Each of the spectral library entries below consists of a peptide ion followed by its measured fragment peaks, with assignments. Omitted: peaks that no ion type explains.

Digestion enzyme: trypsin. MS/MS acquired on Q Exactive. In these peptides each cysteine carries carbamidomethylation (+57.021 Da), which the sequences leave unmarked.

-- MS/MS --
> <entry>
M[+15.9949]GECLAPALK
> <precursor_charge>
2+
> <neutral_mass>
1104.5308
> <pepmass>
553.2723
m=84.081 i=14 imm. K-17
m=86.097 i=55 imm. L/I
m=102.055 i=15 imm. E
m=129.103 i=22 y1-18
m=130.086 i=17 y1-17
m=133.044 i=17 imm. C(cam)
m=141.066 i=14 b2-64
m=147.113 i=40 y1
m=177.069 i=15 a2
m=205.064 i=51 b2
m=260.197 i=26 y2
m=270.108 i=17 b3-64
m=282.182 i=11 internal-LAP
m=331.235 i=9 y3
m=334.107 i=35 b3
m=428.287 i=100 y4
m=494.139 i=8 b4
m=499.325 i=56 y5
m=521.274 i=64 p-64(2+)
m=544.763 i=12 p-17(2+)
m=612.410 i=29 y6
m=614.260 i=17 b6-64
m=678.264 i=9 b6
m=772.439 i=49 y7
m=901.479 i=13 y8
m=958.505 i=25 y9
Confidence: 0.99

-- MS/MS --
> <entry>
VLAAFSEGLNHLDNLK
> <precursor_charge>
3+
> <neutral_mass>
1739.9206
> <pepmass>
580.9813
m=120.081 i=51 imm. F
m=129.102 i=12 y1-18
m=130.087 i=8 y1-17
m=143.082 i=7 internal-AA
m=147.113 i=18 y1
m=157.134 i=6 internal-LA-28
m=185.130 i=10 internal-LA
m=185.165 i=100 a2
m=191.118 i=10 internal-AF-28
m=207.113 i=10 internal-FS-28
m=213.160 i=58 b2
m=217.082 i=3 internal-SE
m=219.113 i=6 internal-AF
m=235.108 i=12 internal-FS
m=256.165 i=6 internal-LAA
m=260.197 i=5 y2
m=274.104 i=4 internal-SEG
m=284.197 i=16 b3
m=290.151 i=7 internal-AAF
m=306.146 i=3 internal-AFS
m=355.234 i=3 b4
m=374.240 i=9 y3
m=377.184 i=3 internal-AAFS
m=435.186 i=1 internal-AFSE
m=480.221 i=1 internal-NHLD
m=489.269 i=15 y4
m=512.284 i=10 y9(2+)
m=567.802 i=4 y10-18(2+)
m=576.806 i=9 y10(2+)
m=602.353 i=10 y5
m=611.810 i=4 y11-17(2+)
m=620.321 i=36 y11(2+)
m=684.850 i=3 y12-18(2+)
m=693.856 i=44 y12(2+)
m=729.374 i=32 y13(2+)
m=739.414 i=15 y6
m=755.885 i=5 y14-18(2+)
m=756.386 i=11 y14-17(2+)
m=764.893 i=74 y14(2+)
m=821.431 i=12 y15(2+)
m=836.430 i=3 y7-17
m=853.453 i=20 y7
m=966.533 i=6 y8
m=1023.563 i=33 y9
m=1134.593 i=3 y10-18
m=1152.605 i=16 y10
m=1222.617 i=5 y11-17
m=1239.637 i=25 y11
m=1386.693 i=5 y12
Confidence: 0.99